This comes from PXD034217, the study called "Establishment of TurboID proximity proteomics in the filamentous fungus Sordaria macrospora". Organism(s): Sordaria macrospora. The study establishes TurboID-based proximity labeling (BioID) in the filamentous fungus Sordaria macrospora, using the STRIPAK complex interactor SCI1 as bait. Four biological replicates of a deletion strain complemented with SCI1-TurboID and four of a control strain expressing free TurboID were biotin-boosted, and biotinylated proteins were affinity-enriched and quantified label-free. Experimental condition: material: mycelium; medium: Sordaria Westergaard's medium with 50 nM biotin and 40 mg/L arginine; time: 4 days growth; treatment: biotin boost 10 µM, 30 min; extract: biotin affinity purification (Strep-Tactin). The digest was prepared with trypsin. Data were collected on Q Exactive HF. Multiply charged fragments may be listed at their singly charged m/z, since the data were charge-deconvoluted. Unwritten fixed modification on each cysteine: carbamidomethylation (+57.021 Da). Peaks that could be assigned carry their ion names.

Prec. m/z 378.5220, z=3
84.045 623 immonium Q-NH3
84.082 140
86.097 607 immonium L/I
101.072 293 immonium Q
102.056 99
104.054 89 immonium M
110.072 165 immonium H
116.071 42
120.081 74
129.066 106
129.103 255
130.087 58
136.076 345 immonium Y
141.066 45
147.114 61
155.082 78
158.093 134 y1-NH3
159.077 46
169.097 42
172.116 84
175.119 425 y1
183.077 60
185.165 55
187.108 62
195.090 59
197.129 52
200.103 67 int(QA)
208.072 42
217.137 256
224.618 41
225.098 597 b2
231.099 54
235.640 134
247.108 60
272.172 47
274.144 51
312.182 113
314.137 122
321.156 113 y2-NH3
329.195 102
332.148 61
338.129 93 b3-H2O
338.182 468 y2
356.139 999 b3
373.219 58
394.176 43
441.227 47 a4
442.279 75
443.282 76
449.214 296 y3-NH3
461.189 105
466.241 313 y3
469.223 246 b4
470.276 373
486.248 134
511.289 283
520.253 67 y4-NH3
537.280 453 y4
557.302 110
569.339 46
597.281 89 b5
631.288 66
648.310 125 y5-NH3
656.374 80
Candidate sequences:
* SHMIQAQYR (0.99)
Mods: none
Formula: C48H76N16O14S
Calculated mass: 1132.5448 Da
Cleavages seen: 7 of 8
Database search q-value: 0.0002
Protein: SGT1 protein (SMACR_03192, A0A8S9A196)
Protein positions: 76-84
Species: Sordaria macrospora
Neutral mass: 1132.544 Da
Residues the ladder does not order: S1-H2